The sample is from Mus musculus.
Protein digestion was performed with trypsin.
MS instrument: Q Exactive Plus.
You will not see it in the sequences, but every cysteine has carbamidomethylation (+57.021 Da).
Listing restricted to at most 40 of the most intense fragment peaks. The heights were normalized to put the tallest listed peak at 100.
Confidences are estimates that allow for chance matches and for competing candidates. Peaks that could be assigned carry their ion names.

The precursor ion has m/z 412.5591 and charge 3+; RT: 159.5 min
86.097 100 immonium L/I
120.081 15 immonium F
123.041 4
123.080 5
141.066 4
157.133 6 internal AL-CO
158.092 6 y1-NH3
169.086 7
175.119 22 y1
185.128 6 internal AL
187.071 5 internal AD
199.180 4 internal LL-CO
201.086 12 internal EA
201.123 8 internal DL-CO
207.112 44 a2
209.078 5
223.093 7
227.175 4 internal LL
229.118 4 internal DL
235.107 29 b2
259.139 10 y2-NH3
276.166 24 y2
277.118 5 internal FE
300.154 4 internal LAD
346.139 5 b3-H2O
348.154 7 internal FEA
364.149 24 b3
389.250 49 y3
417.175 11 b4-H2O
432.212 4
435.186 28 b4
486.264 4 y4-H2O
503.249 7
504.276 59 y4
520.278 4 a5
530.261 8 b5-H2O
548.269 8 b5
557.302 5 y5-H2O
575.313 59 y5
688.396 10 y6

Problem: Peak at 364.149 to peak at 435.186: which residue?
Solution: The peaks are 71.037 apart, matching alanine (A) with residue mass 71.037.

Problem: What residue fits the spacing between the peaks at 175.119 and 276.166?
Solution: Delta = 101.047; match: threonine (T) (residue mass 101.048).

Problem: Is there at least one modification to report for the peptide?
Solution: No, there is none to report.

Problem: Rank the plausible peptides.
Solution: SFEALLADLTR
Assignment confidence: 99%

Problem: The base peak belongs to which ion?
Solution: Assignment for m/z 86.097: immonium L/I, i.e. the immonium ion of leucine or isoleucine.